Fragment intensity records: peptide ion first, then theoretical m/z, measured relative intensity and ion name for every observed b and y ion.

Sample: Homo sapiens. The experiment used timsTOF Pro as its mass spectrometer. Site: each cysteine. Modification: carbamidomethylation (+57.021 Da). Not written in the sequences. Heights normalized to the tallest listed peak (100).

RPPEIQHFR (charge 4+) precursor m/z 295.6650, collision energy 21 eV
peak 254.1611 100 b2 / peak 322.1874 56 y2 / peak 459.2463 44 y3 / peak 463.7458 63 y7++ / peak 480.2565 56 b4 / peak 587.3049 20 y4 / peak 700.3889 59 y5

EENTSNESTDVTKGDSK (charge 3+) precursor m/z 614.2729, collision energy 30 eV
peak 349.1718 5 y3 / peak 406.1932 21 y4 / peak 474.1831 31 b4 / peak 519.2591 47 y10++ / peak 534.2882 100 y5 / peak 583.7804 16 y11++ / peak 635.3359 42 y6 / peak 640.8019 47 y12++ / peak 684.3179 44 y13++ / peak 734.4043 42 y7
peak 734.8417 26 y14++ / peak 791.8632 32 y15++ / peak 849.4312 23 y8 / peak 950.4789 23 y9 / peak 1166.5536 10 y11

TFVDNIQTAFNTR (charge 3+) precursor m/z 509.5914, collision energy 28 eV
peak 355.1850 100 y6++ / peak 390.2096 39 y3 / peak 537.2780 46 y4 / peak 608.3151 22 y5 / peak 690.3457 43 b6 / peak 709.3628 61 y6 / peak 837.4213 32 y7

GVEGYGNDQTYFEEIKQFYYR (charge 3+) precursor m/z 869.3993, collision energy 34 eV
peak 286.1397 83 b3 / peak 343.1612 54 b4 / peak 501.2456 100 y3 / peak 506.2245 63 b5 / peak 563.2460 57 b6 / peak 638.3220 67 y9++ / peak 648.3140 77 y4 / peak 677.2889 44 b7 / peak 711.8563 86 y10++ / peak 776.3726 65 y5
peak 793.3879 83 y11++ / peak 843.9117 86 y12++ / peak 904.4676 55 y6 / peak 907.9410 47 y13++ / peak 965.4545 56 y14++ / peak 1017.5516 42 y7 / peak 1021.4221 29 b10 / peak 1022.4760 72 y15++ / peak 1050.9867 82 y16++ / peak 1132.5184 64 y17++
peak 1146.5942 49 y8 / peak 1161.0291 71 y18++ / peak 1216.5396 82 b20++ / peak 1225.5504 63 y19++ / peak 1275.6368 37 y9 / peak 1422.7052 44 y10 / peak 1686.8163 69 y12

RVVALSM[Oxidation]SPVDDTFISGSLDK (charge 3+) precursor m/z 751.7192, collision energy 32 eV
peak 355.2452 42 b3 / peak 375.2238 65 y3 / peak 430.7366 100 b8++ / peak 519.2773 54 y5 / peak 528.7972 48 b10++ / peak 539.3664 31 b5 / peak 606.3093 46 y6 / peak 626.3984 50 b6 / peak 694.3480 48 b13++ / peak 697.3459 48 y13++
peak 719.3934 6 y7 / peak 773.4338 20 b7 / peak 860.4658 51 b8 / peak 914.4377 31 y17++ / peak 967.5095 48 y9 / peak 1082.5364 35 y10 / peak 1197.5634 47 y11

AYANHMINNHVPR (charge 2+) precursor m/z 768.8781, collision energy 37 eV
peak 371.2401 75 y3 / peak 508.2990 76 y4 / peak 557.2466 46 b5 / peak 622.3420 100 y5 / peak 688.2872 55 b6 / peak 736.3849 58 y6 / peak 849.4689 47 y7 / peak 980.5095 38 y8 / peak 1029.4570 9 b9 / peak 1117.5684 36 y9
peak 1166.5160 79 b10 / peak 1302.6484 68 y11

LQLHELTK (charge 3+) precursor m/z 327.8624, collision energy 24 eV
peak 242.1499 59 b2 / peak 248.1605 57 y2 / peak 361.2445 84 y3 / peak 490.2871 43 y4 / peak 492.2929 34 b4 / peak 621.3355 41 b5 / peak 627.3461 69 y5 / peak 740.4301 100 y6

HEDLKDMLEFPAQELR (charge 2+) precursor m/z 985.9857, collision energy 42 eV
peak 267.1088 96 b2 / peak 382.1357 24 b3 / peak 495.2198 78 b4 / peak 623.3148 99 b5 / peak 713.3940 100 y6 / peak 738.3417 13 b6 / peak 860.4625 83 y7 / peak 982.4662 43 b8 / peak 1102.5891 46 y9

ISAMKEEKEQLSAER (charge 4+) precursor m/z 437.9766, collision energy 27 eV
peak 272.1605 57 b3 / peak 375.1987 86 y3 / peak 462.2307 70 y4 / peak 480.7591 10 y8++ / peak 575.3148 100 y5 / peak 587.7922 71 b10++ / peak 609.8017 53 y10++ / peak 673.8492 54 y11++ / peak 703.3734 73 y6 / peak 739.3694 32 y12++
peak 789.3811 24 b7 / peak 832.4159 32 y7 / peak 1089.5535 69 y9

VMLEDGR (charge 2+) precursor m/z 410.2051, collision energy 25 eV
peak 232.1404 16 y2 / peak 347.1674 28 y3 / peak 473.2428 16 b4 / peak 476.2100 50 y4 / peak 589.2940 100 y5 / peak 645.2913 13 b6 / peak 720.3345 79 y6